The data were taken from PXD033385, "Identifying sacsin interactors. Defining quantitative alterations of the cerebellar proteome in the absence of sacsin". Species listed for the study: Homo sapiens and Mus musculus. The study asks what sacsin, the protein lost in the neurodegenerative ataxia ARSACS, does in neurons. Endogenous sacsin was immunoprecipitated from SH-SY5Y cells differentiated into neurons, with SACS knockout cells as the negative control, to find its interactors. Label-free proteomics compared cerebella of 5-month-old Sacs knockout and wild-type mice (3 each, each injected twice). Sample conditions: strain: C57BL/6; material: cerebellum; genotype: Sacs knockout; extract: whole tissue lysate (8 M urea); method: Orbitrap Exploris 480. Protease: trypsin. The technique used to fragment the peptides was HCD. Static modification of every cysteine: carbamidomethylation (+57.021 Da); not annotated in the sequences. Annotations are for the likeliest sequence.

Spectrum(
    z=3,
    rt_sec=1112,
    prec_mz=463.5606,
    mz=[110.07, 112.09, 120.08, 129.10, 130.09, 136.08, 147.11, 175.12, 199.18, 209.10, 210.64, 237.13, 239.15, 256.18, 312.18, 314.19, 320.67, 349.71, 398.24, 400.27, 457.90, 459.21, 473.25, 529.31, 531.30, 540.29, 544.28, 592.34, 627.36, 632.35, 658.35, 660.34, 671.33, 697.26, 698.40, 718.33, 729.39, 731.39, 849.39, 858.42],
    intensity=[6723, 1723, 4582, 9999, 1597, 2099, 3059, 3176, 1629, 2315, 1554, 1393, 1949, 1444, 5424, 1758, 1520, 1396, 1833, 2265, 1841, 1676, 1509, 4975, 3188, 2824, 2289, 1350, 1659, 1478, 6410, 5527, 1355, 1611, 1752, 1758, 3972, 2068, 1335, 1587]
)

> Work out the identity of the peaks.
175.12 -> y1; 312.18 -> y2; 540.29 -> y4; 671.33 -> y5; 473.25 -> b4; 237.13 -> b4++; 544.28 -> b5; 849.39 -> b8; 110.07 -> imm(H); 112.09 -> imm(R-NH3)

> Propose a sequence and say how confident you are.
RQSTASSMLDHR
Certainty: 0.99
Likely also present: VRFQEAEERPK (3+), giving 147.11 -> y1; 256.18 -> b2; 400.27 -> y3; 529.31 -> y4; 531.30 -> b4; 658.35 -> y5; 660.34 -> b5; 729.39 -> y6; 731.39 -> b6